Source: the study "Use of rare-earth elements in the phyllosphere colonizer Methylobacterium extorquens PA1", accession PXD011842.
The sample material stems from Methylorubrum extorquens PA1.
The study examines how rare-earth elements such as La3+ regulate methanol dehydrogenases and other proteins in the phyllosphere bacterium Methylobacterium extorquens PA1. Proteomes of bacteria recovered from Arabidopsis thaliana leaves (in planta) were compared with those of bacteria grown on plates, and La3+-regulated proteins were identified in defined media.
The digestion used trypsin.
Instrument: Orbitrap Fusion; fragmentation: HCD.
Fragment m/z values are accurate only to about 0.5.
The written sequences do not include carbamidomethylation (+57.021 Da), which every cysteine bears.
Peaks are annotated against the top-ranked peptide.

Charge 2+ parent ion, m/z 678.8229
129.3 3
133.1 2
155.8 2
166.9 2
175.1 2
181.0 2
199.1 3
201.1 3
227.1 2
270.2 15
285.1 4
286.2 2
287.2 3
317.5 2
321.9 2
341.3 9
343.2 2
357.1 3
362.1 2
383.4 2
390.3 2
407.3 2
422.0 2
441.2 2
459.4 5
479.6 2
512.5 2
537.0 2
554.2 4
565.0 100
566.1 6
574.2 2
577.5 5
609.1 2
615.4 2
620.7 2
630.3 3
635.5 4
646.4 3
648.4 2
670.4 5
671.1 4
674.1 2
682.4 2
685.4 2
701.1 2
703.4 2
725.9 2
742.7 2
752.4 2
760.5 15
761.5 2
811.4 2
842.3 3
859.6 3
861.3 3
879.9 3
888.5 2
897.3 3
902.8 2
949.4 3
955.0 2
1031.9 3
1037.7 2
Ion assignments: y5 at 459.4 | y7 at 703.4 | y8 at 760.5 | y9 at 859.6 | y12++ at 565.0 | b4 at 383.4 | y7-H2O at 685.4 | y8 iso1 at 761.5
Proposed sequence: LDPGDVGEDAAAAR (99%)
Modified residues: none
Theoretical neutral mass: 1355.6317 Da
Intensity explained: 45%
Neutral mass: 1355.631 Da
Residues the ladder does not order: L1-D2, P3-G4, E8-D9, A10-R14